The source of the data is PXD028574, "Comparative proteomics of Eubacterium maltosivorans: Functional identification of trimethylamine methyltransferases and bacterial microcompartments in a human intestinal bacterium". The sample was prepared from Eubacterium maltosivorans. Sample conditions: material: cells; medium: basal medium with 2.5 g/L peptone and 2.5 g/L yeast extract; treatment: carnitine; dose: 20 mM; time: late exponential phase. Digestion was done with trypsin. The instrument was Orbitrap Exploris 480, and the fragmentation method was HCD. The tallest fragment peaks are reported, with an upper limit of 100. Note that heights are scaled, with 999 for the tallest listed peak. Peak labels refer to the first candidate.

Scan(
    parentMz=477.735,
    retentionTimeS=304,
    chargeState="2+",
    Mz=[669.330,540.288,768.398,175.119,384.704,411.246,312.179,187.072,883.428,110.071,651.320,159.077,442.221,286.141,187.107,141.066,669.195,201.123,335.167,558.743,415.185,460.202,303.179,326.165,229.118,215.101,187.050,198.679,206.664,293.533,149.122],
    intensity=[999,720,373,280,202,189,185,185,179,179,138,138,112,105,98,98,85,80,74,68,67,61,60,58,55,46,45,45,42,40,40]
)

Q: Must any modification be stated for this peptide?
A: No reportable modification.

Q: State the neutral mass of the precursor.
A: The value is 953.455 Da, the product of (m/z − 1.00728) and 2.

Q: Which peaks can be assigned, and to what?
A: 175.119 is y1, 312.179 is y2, 411.246 is y3, 540.288 is y4, 669.330 is y5, 335.167 is y5++, 768.398 is y6, 384.704 is y6++, 883.428 is y7, 442.221 is y7++, 187.072 is b2, 286.141 is b3, 415.185 is b4, 651.320 is y5-H2O, 326.165 is y5-H2O++, 159.077 is a2, 187.107 is internal DV-CO, 201.123 is internal VE-CO, 215.101 is internal DV, 229.118 is internal VE, 110.071 is imm(H)

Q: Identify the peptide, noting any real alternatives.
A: {"ADVEEVHR": "near certain"}